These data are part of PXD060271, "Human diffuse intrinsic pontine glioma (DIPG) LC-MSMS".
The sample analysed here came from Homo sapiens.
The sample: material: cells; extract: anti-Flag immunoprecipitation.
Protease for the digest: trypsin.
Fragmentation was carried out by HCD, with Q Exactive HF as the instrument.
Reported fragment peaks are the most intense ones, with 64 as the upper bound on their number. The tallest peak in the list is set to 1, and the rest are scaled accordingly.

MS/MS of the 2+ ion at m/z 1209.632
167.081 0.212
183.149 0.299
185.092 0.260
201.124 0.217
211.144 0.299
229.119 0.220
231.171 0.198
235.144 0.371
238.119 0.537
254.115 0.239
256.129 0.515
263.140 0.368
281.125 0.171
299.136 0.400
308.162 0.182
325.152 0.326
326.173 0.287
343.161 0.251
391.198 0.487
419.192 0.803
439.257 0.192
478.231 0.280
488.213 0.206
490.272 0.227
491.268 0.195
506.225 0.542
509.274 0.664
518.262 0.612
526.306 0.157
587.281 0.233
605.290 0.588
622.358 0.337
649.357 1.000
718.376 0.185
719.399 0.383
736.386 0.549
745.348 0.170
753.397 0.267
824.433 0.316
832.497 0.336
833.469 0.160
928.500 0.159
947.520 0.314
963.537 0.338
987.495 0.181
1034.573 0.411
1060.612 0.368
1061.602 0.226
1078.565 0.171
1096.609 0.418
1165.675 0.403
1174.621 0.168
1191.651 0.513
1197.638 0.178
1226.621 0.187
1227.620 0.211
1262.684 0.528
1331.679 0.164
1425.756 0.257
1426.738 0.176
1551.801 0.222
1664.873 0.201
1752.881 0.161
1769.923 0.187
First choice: EVPLPSNPILMAYGSISPSAYVL, confident
Mods: none | Formula: C112H176N24O33S | Calculated mass: 2417.2552 Da | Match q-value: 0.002 | Termini: one end was not made by the enzyme | Residues the ladder does not order: E1-V2, P5-I9, G14-I16, P18-Y21, V22-L23
Ion assignments:
167.081 0.212 "none"
183.149 0.299 "none"
185.092 0.260 "none"
201.124 0.217 "a2"
211.144 0.299 "none"
229.119 0.220 "b2"
231.171 0.198 "y2"
235.144 0.371 "none"
238.119 0.537 "internal PSA-H2O"
254.115 0.239 "none"
256.129 0.515 "internal PSA"
263.140 0.368 "none"
281.125 0.171 "internal PSN-H2O"
299.136 0.400 "internal PSN"
308.162 0.182 "b3-H2O"
325.152 0.326 "none"
326.173 0.287 "b3"
343.161 0.251 "internal SPSA"
391.198 0.487 "none"
419.192 0.803 "internal PSAY"
439.257 0.192 "b4"
478.231 0.280 "none"
488.213 0.206 "none"
490.272 0.227 "none"
491.268 0.195 "none"
506.225 0.542 "none"
509.274 0.664 "internal PLPSN"
518.262 0.612 "internal PSAYV"
526.306 0.157 "internal PILMA"
587.281 0.233 "none"
605.290 0.588 "none"
622.358 0.337 "internal PSNPIL"
649.357 1.000 "y6"
718.376 0.185 "y7-H2O"
719.399 0.383 "none"
736.386 0.549 "y7"
745.348 0.170 "none"
753.397 0.267 "none"
824.433 0.316 "none"
832.497 0.336 "none"
833.469 0.160 "none"
928.500 0.159 "none"
947.520 0.314 "b9"
963.537 0.338 "none"
987.495 0.181 "none"
1034.573 0.411 "none"
1060.612 0.368 "b10"
1061.602 0.226 "none"
1078.565 0.171 "none"
1096.609 0.418 "none"
1165.675 0.403 "none"
1174.621 0.168 "b11-NH3"
1191.651 0.513 "b11"
1197.638 0.178 "none"
1226.621 0.187 "none"
1227.620 0.211 "y12"
1262.684 0.528 "b12"
1331.679 0.164 "none"
1425.756 0.257 "b13"
1426.738 0.176 "none"
1551.801 0.222 "b15-H2O"
1664.873 0.201 "b16-H2O"
1752.881 0.161 "b17-NH3"
1769.923 0.187 "b17"